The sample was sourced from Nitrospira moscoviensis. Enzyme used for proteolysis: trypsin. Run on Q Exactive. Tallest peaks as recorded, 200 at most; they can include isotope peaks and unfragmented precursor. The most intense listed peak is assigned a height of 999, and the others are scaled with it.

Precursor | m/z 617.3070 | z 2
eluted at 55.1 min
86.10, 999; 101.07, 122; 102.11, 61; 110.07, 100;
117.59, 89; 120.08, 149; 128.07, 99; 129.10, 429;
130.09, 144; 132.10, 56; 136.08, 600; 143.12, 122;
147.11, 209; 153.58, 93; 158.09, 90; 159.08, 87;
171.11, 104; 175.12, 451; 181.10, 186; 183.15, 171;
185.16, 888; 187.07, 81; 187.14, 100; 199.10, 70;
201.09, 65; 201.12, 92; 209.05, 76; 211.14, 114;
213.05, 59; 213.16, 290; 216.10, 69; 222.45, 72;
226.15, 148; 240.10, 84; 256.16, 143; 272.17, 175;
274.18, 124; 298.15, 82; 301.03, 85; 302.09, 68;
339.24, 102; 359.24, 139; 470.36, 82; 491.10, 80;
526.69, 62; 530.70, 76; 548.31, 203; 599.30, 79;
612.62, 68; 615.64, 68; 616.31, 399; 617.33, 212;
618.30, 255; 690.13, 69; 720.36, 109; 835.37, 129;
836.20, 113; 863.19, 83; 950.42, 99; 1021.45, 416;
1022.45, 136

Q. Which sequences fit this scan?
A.
  LVADDMTEALR 98%

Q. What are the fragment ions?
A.
86.10,Imm-L/I
158.09,y1-NH3
175.12,y1
185.16,a2
213.16,b2
359.24,y3
720.36,y6
950.42,y8
1021.45,y9
1022.45,y9 13C